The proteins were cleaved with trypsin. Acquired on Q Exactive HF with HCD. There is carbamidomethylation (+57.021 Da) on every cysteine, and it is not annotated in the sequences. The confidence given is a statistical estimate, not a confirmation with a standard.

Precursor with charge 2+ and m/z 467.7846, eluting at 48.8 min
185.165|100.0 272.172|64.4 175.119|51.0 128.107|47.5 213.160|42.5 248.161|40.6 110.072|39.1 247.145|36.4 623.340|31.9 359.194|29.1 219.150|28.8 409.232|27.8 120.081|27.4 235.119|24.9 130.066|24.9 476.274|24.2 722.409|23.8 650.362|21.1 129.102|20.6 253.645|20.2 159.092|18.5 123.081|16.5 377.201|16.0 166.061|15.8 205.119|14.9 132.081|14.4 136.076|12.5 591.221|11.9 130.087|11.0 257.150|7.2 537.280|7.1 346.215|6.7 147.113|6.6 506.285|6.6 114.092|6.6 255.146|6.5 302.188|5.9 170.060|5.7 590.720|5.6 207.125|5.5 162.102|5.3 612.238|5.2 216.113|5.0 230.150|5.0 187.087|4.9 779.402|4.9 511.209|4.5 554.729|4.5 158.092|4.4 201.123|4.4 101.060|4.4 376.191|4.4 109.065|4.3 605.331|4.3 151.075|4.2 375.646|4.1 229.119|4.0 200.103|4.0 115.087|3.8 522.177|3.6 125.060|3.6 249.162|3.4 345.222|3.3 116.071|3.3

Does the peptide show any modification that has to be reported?
None to report.

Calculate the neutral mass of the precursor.
It is 933.555 Da, since (m/z − 1.00728) × 2 gives that value.

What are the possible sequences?
VLVFVETK 99%

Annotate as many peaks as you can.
{"147.113": "y1", "248.161": "y2", "377.201": "y3", "476.274": "y4", "623.340": "y5", "722.409": "y6", "213.160": "b2", "129.102": "y1-H2O", "130.087": "y1-NH3", "230.150": "y2-H2O", "359.194": "y3-H2O", "605.331": "y5-H2O", "185.165": "a2", "346.215": "internal VFV", "120.081": "imm F"}

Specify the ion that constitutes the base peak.
The peak at m/z 185.165 comes from a2, that is, the first 2 residues (VL), charge 1+, minus CO.

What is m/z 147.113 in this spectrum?
The signal at m/z 147.113 corresponds to y1, namely the last residue (K), charge 1+.

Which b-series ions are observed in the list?
b2.

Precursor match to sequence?
The m/z calculates to 467.7840, so the error is +1.2 ppm.